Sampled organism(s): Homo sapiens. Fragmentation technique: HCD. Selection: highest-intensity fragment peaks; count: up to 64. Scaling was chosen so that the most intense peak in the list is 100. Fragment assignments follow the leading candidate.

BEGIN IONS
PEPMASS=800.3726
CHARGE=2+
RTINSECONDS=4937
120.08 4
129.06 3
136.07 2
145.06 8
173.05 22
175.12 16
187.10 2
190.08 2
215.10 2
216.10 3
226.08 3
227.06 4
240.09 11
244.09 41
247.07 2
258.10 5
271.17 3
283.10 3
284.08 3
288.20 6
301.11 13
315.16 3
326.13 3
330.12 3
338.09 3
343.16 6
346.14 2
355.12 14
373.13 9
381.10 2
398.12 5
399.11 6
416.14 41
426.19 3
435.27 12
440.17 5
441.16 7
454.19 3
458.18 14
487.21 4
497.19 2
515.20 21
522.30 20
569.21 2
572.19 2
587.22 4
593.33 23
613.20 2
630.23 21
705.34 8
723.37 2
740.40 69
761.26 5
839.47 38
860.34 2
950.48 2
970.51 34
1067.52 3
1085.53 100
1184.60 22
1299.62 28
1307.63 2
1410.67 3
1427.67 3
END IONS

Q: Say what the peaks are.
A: y1 at 175.12, y2 at 288.20, y3 at 435.27, y4 at 522.30, y5 at 593.33, y6 at 740.40, y7 at 839.47, y8 at 970.51, y9 at 1085.53, y10 at 1184.60, y11 at 1299.62, b1 at 173.05, b2 at 301.11, b3 at 416.14, b4 at 515.20, b5 at 630.23, b6 at 761.26, b7 at 860.34, y2-NH3 at 271.17, y6-NH3 at 723.37, y9-H2O at 1067.52, y12-NH3 at 1410.67, y12-H2O++ at 705.34, b2-H2O at 283.10, b2-NH3 at 284.08, b3-H2O at 398.12, b3-NH3 at 399.11, b4-H2O at 497.19, b5-NH3 at 613.20, a1 at 145.06, a4 at 487.21, internal DV-CO at 187.10, internal DV at 215.10, internal QD-CO at 216.10, internal QD at 244.09, internal DM at 247.07, internal DVD at 330.12, internal QDV at 343.16, internal VDM at 346.14, internal QDVD at 458.18, Imm-F at 120.08

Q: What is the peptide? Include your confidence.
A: [Carbamyl]-EQDVDMVFASFIR
Estimated probability: 99%

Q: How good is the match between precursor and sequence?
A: The m/z should be 800.3772 in theory, so the error is -5.8 ppm.

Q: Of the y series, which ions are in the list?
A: y1, y2, y3, y4, y5, y6, y7, y8, y9, y10 and y11.

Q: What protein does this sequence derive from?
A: Pyruvate kinase PKM (PKM, P14618), residues 234 to 246.